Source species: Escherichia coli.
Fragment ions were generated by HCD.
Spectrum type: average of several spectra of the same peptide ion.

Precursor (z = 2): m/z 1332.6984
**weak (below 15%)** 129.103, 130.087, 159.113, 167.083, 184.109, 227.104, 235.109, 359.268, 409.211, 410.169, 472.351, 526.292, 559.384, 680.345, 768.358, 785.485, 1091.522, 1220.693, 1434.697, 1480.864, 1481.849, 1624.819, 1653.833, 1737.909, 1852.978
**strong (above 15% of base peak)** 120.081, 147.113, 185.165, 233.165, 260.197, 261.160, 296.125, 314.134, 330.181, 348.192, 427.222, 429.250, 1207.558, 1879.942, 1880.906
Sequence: LFSVPNPGAADDFLSVINPESLVIK, carrying a sodium ion in place of a proton (+21.982 Da) at an undetermined site
Confidence in the match: probable
Not ruled out: none close
Species: Escherichia coli
Identified fragments:
ion	m/z
imm. F	120.081
y1-H2O	129.103
y1-NH3	130.087
y1	147.113
int PE	227.104
a2	233.165
int FS	235.109
y2	260.197
b2	261.160
int PES-H2O	296.125
int PES	314.134
b3-H2O	330.181
b3	348.192
y3	359.268
int PESL	427.222
b4-H2O	429.250
y4	472.351
b5-H2O	526.292
y5	559.384
y7	785.485
b11	1091.522
y17	1852.978
b18	1879.942